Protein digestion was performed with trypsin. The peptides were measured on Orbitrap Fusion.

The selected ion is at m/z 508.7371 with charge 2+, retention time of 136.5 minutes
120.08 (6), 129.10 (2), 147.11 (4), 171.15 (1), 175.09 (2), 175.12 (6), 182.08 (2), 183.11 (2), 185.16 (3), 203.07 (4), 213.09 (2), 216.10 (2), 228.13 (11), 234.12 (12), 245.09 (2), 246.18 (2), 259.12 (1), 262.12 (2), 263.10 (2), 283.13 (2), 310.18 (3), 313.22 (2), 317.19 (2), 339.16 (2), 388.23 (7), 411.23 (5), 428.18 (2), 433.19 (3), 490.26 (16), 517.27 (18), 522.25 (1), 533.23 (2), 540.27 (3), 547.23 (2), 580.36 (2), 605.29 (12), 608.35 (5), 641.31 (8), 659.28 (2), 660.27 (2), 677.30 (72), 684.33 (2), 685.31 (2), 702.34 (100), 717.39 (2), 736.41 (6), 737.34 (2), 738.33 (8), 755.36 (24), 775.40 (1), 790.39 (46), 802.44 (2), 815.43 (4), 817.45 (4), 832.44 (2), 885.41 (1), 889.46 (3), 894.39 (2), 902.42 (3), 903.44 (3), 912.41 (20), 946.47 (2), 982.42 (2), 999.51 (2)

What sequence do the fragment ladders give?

Precursor neutral mass is 1015.460 Da (m/z 508.7371, charge state 2+).

y series, reading in from the C-terminus, initial value water plus a proton (19.018):
y1 147.11: +128.09 = K
y2 310.18: +163.07 = Y
y3 411.23: +101.05 = T
y4 540.27: +129.04 = E
y5 641.31: +101.04 = T
y6 755.36: +114.05 = N
y7 902.42: +147.06 = F
Delta (MH+ - last y): 114.05 = N

This spectrum was matched to NFNTETYK, which has a computed mass of 1015.461 Da.

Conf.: 99%
Peak labels: 755.36 (y6+) | 234.12 (a2+) | 738.33 (y6-NH3+) | 641.31 (y5+) | 120.08 (imm F) | 411.23 (y3+) | 147.11 (y1+) | 902.42 (y7+) | 310.18 (y2+) | 540.27 (y4+) | 129.10 (y1-H2O+) | 262.12 (b2+) | 245.09 (b2-NH3+) | 885.41 (y7-NH3+) | 522.25 (y4-H2O+)